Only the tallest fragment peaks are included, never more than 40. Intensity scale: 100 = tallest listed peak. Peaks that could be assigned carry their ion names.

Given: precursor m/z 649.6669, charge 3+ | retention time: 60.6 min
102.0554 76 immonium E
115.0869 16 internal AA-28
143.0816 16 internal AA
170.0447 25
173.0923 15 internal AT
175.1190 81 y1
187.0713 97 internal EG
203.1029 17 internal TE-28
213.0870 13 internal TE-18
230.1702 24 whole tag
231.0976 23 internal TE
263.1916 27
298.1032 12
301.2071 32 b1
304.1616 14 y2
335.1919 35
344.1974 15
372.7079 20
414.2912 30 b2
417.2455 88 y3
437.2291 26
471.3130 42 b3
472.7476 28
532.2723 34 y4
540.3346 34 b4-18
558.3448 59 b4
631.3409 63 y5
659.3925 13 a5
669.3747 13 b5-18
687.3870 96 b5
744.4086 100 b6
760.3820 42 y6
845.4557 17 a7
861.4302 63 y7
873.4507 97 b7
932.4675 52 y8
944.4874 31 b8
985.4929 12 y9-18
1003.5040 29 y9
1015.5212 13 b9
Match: [+229.1629]-ALGSEGEAAATEVDLER
Match confidence: firm
Lower-ranked matches: none in contention
Mods: a TMT 6/10/11-plex tag on the N-terminus
Elemental formula: C78[13C]4H136N21[15N]O32
Precursor mass error: -0.4 ppm
Explained intensity: 88%
Backbone bonds with an ion: 16 of 16
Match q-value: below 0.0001
From protein: STE20-like serine/threonine-protein kinase (Slk, O54988)

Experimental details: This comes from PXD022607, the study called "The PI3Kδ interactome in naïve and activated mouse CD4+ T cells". Organism of origin: Mus musculus. Sample details: material: CD4+ T cell blasts; extract: streptavidin affinity purification; mixed: p110δ-AviTag vs control pull-down, unstimulated vs TCR-stimulated. Proteins were proteolysed with trypsin. The fragmentation method was HCD, and the measurements were made on Q Exactive Plus.